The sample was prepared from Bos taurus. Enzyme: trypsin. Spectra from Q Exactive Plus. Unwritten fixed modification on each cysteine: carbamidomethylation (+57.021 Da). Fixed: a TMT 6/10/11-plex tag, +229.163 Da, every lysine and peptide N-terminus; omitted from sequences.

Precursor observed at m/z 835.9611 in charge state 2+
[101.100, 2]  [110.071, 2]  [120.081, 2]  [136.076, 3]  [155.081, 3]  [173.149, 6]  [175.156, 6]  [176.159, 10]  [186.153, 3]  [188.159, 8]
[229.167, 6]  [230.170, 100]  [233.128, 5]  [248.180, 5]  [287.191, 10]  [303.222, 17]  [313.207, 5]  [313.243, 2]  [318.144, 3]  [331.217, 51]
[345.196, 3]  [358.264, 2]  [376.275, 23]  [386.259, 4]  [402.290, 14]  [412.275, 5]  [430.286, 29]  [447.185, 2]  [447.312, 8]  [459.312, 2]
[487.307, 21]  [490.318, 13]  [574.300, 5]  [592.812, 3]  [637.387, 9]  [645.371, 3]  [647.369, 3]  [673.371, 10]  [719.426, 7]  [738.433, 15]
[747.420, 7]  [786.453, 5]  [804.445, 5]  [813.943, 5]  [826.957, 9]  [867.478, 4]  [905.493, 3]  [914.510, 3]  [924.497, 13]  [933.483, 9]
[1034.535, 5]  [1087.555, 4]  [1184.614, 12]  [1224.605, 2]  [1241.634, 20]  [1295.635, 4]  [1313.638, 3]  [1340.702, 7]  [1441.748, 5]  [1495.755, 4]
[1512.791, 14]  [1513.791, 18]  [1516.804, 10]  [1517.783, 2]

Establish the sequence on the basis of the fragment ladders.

Precursor m/z = 835.9611, charge = 2+, neutral mass = 1669.908 Da.

y ladder (C-terminus first), start = water + proton (19.018):
y1 376.275: +357.257 = K(+229.16)
y2 490.318: +114.043 = N
y3 637.387: +147.069 = F
y4 738.433: +101.046 = T
y5 867.478: +129.045 = E
y6 924.497: +57.019 = G
y7 1087.555: +163.058 = Y
y8 1184.614: +97.059 = P
y9 1241.634: +57.020 = G
y10 1340.702: +99.068 = V
The whole peptide (MH+) lies 330.21 above the last y ion, matching T with the terminal +229.16

Here is the b series, read from the N-terminus and starting from a proton (1.007):
b1 331.217: +330.210 = T with the terminal +229.16
b2 430.286: +99.069 = V
b3 487.307: +57.021 = G
b5 747.420: +260.113 = tentatively L/I + M(+15.99), or P + Y, order unknown
b6 804.445: +57.025 = G
b7 933.483: +129.038 = E
b8 1034.535: +101.052 = T
b10 1295.635: +261.100 = tentatively F + N, order unknown
Beyond the last b ion, up to the whole peptide (MH+, less water): 357.27 = K(+229.16)

TVGPYGETFNK is the matched peptide, and its calculated mass is 1669.908 Da.

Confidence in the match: secure
What each peak is: y1 (376.275); y2 (490.318); y3 (637.387); y4 (738.433); y5 (867.478); y6 (924.497); y7 (1087.555); y8 (1184.614); y8^2 (592.812); y9 (1241.634); y10 (1340.702); b1 (331.217); b2 (430.286); b3 (487.307); b5 (747.420); b6 (804.445); b7 (933.483); b8 (1034.535); b10 (1295.635); y1-H2O (358.264); y9-NH3 (1224.605); b2-H2O (412.275); a1 (303.222); a2 (402.290); a3 (459.312); a5 (719.426); a7 (905.493); parent-H2O^2 (826.957); int(GP) (155.081); int(GPY) (318.144); int(PYGE) (447.185); imm F (120.081); imm Y (136.076); intact tag (230.170)